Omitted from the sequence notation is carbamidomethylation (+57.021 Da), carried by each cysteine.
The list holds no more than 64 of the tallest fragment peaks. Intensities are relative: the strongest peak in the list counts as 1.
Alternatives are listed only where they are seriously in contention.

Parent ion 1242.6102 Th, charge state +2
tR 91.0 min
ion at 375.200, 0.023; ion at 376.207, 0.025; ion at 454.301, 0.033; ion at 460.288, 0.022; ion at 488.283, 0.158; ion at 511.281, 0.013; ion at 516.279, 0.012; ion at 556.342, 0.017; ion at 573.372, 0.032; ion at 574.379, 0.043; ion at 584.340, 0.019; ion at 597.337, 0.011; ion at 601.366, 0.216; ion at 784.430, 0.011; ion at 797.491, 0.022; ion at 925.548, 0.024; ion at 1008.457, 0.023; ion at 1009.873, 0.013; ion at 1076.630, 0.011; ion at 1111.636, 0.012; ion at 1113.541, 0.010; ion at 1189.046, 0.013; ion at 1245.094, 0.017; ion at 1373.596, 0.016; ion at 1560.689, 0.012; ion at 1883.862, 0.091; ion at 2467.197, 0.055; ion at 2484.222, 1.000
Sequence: IFNLLPVQSVSDYPYSLEDER [90%]
Modifications: none
Formula: C113H170N26O37
Calculated monoisotopic mass: 2483.2220 Da
Matched intensity: 86%
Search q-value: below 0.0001
Neutral mass: 2483.206 Da
Residues the ladder does not order: I1-N3, P6-V7, S9-V10, S11-Y13, P14-R21
Fragment assignments:
1008.457: y(8)
1373.596: y(11)
1883.862: y(16)
375.200: b(3)
488.283: b(4)
601.366: b(5)
797.491: b(7)
925.548: b(8)
1111.636: b(10)
584.340: b(5)-NH3
460.288: a(4)
573.372: a(5)
2484.222: prec
511.281: int. PVQSV

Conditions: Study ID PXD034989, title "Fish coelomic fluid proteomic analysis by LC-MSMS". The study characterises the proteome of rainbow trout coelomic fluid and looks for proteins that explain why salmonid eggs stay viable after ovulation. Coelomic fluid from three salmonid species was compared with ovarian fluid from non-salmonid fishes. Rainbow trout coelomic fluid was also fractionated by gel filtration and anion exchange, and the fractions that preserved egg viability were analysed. The proteins were cleaved with trypsin. Recorded on timsTOF Pro.